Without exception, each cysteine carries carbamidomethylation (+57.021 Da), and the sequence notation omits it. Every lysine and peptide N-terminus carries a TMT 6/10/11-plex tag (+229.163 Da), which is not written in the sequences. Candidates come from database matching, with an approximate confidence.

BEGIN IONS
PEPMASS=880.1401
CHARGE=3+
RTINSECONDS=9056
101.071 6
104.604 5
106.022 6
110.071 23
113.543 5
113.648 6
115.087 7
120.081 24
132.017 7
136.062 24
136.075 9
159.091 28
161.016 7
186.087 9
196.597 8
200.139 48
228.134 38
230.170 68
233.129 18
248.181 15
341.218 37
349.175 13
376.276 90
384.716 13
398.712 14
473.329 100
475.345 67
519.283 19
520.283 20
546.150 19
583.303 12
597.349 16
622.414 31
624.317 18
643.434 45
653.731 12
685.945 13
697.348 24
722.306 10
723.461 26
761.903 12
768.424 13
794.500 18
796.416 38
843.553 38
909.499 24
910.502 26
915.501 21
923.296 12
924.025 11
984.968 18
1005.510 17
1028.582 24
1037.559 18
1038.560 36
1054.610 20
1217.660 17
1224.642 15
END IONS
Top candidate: HTDNVIQWLNAMDDIGLPK 90%
Theoretical neutral mass: 2637.3991 Da
Precursor error: -0.2 ppm
Bonds covered: 8 of 18
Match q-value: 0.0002
Ions assigned:
473.33,y2
376.28,y1
230.17,whole tag
643.43,y4
796.42,b5
341.22,int(VIQ)
159.09,imm. W
910.50,b6 13C
909.50,b6
697.35,b4
110.07,imm. H
519.28,b7²⁺
1037.56,b7
398.71,b5²⁺
768.42,a5
349.18,b4²⁺
583.30,b3
101.07,imm. Q

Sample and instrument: The sample originates from Felis catus. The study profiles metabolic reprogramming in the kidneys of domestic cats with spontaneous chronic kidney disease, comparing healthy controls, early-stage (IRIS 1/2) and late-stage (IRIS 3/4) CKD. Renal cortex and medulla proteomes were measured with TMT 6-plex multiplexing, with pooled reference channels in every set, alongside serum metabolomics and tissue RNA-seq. Sample conditions: material: kidney medulla. Digestion protease: trypsin. Measurements were performed with Orbitrap Fusion Lumos as the instrument.